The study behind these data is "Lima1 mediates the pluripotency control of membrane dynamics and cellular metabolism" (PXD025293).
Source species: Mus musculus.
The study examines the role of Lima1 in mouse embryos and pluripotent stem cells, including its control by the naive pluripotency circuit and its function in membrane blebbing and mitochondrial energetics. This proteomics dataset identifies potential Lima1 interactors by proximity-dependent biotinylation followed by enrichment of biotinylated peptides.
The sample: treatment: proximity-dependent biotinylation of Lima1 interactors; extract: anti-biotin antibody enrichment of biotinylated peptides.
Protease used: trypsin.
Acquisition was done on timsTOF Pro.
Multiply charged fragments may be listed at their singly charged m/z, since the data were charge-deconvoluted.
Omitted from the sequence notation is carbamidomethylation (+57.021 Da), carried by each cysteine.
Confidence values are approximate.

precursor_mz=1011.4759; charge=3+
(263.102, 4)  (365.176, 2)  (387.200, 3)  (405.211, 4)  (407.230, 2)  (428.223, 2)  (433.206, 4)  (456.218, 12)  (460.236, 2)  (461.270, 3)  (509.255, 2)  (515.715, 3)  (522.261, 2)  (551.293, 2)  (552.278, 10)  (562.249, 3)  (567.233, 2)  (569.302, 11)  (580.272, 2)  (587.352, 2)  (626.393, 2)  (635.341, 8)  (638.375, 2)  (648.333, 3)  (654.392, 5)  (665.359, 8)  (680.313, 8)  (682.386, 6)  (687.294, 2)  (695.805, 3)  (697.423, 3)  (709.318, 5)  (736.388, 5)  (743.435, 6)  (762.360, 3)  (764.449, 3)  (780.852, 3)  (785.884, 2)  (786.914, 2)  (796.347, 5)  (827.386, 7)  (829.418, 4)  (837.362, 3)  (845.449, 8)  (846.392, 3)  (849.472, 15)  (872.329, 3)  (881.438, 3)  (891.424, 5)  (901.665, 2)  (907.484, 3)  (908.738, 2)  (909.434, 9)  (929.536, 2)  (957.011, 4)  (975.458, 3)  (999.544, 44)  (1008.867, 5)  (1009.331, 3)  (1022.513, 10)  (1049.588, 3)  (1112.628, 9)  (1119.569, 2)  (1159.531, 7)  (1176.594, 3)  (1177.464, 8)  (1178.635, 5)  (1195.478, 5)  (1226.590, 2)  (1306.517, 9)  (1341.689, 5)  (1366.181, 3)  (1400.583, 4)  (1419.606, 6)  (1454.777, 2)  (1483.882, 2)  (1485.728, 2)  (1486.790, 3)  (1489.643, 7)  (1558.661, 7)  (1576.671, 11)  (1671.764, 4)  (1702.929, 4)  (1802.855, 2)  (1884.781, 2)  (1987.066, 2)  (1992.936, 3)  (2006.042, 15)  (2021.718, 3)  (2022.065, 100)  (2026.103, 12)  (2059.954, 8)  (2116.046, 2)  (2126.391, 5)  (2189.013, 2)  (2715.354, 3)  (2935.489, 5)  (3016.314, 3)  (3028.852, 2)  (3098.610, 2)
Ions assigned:
515.715	b9-H2O++
567.233	b5-H2O
580.272	y9++
680.313	y5
827.386	y6
1159.531	y9
1177.464	b10
1400.583	b12-H2O
1489.643	b13
1558.661	b14-H2O
1576.671	b14
1671.764	b15-H2O
1802.855	b16
2189.013	b20-NH3
Hits:
- M[+15.9949]NHSVTM[+15.9949]SQEQIASLLANAFFCTFPR 0.90
Chemical formula: C131H202N36O41S3
Intensity explained: 13%
Bonds covered: 7 of 25
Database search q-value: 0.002
Protein: Poly(ADP-ribose) glycohydrolase (Parg, O88622)
Residues: 612-637
Organism: Mus musculus
Order not shown by the fragments: M1-E10, Q11-A13, N18-F20, C22-R26